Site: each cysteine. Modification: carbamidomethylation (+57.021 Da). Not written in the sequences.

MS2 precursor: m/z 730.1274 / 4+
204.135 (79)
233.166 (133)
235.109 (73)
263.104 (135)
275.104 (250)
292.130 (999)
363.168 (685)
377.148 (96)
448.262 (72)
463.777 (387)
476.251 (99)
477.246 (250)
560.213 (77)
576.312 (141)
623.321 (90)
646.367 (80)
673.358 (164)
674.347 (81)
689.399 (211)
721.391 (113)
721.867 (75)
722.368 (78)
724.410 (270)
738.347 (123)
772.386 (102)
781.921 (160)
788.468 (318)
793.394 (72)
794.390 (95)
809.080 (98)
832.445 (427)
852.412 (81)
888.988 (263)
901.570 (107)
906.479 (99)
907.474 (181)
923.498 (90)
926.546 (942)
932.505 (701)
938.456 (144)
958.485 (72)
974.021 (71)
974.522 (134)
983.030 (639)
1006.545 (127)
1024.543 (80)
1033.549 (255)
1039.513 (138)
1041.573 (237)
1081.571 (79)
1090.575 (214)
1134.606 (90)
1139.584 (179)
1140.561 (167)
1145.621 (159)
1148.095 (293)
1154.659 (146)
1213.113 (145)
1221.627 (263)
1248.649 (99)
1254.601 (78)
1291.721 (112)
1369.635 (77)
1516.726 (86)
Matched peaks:
y2+: 204.135
y8+: 926.546
y8++: 463.777
y9+: 1041.573
y10+: 1154.659
y11+: 1291.721
y11++: 646.367
y12++: 724.410
y13++: 781.921
y14++: 832.445
y15++: 888.988
y16++: 932.505
y17++: 983.030
y18++: 1033.549
y19++: 1090.575
y20++: 1148.095
y21++: 1221.627
b2+: 292.130
b3+: 363.168
b4+: 476.251
b5+: 623.321
b6+: 738.347
b11+: 1254.601
y9-NH3+: 1024.543
y16-H2O++: 923.498
y17-H2O++: 974.021
y17-NH3++: 974.522
y19-H2O++: 1081.571
y20-NH3++: 1139.584
y21-NH3++: 1213.113
b2-NH3+: 275.104
int(FD-CO): 235.109
int(FD): 263.104
int(FDN): 377.148
Peptide call: YQAIFDNTTSLTDK[Formyl]HLDPIRENLGK
Match confidence: 90%
Modified residues: formylation on K14; Molecular formula: C128H201N35O43; Bonds covered: 17 of 24; Precursor neutral mass: 2916.480 Da; Order not fixed by the main ion series: Y1-Q2, P18-L23, G24-K25

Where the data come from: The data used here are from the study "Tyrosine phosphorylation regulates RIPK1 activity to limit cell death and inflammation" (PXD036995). Sample from Homo sapiens. The sample: strain: HEK293T; material: cells; genotype: overexpression of Flag-tagged human RIPK1; treatment: anti-Flag pull-down of Flag-RIPK1; extract: anti-Flag immunoprecipitate, in-gel tryptic digest. Protease: trypsin. How were the spectra acquired? On Orbitrap Fusion, using HCD.